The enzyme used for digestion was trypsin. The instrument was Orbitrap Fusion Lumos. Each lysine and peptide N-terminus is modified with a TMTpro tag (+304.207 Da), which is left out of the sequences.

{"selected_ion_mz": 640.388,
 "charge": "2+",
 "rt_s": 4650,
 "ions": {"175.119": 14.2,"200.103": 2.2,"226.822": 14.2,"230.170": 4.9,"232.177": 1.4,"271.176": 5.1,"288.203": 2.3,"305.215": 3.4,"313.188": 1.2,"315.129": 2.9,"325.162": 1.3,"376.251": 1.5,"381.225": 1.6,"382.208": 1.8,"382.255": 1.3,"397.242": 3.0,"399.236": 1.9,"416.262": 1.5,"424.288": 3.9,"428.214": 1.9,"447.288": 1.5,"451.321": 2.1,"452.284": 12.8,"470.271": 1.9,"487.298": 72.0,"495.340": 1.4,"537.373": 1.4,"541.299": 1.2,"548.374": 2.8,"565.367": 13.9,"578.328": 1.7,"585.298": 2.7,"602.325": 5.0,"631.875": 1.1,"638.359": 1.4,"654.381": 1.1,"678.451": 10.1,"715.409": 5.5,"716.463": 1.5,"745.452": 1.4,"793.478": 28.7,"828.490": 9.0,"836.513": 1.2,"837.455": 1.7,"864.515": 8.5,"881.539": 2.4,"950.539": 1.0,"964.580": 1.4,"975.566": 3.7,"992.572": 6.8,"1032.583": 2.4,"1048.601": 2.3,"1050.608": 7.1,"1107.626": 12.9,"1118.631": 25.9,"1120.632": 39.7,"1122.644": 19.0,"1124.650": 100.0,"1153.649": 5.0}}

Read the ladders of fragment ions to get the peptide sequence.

The neutral mass calculated from the precursor m/z 640.388 and charge 2+ is 1278.761 Da.

y series, C-terminal residue first, counted from water plus a proton (19.018):
y1 175.119: +156.101 = R
y2 288.203: +113.084 = L/I
y3 416.262: +128.059 = Q
y4 487.298: +71.036 = A
y5 602.325: +115.027 = D
y6 715.409: +113.084 = L/I
y7 828.490: +113.081 = L/I
From the last y ion up to MH+: 451.28 = F with the terminal +304.21

b ladder as read from the N-terminus, with a proton (1.007) as the base:
b1 452.284: +451.277 = F with the terminal +304.21
b2 565.367: +113.083 = L/I
b3 678.451: +113.084 = L/I
b4 793.478: +115.027 = D
b5 864.515: +71.037 = A
b6 992.572: +128.057 = Q
From the last b ion up to MH+ less water: 269.19 = a mass that would fit L/I + R

The matched sequence, FLIDAQLR, has a theoretical mass of 1278.762 Da. The mass differences alone cannot distinguish L from I.

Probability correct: 99%
Annotation: y1 at 175.119, internal AQ at 200.103, y2-NH3 at 271.176, y2 at 288.203, whole tag at 305.215, internal AQL at 313.188, internal DAQ at 315.129, y3-NH3 at 399.236, y3 at 416.262, a1 at 424.288, internal IDAQ at 428.214, b1 at 452.284, y4-NH3 at 470.271, y4 at 487.298, a2 at 537.373, b2 at 565.367, y5-NH3 at 585.298, y5 at 602.325, precursor-NH3^2 at 631.875, b3 at 678.451, y6 at 715.409, b4 at 793.478, y7 at 828.490, b5 at 864.515, a6 at 964.580, b6 at 992.572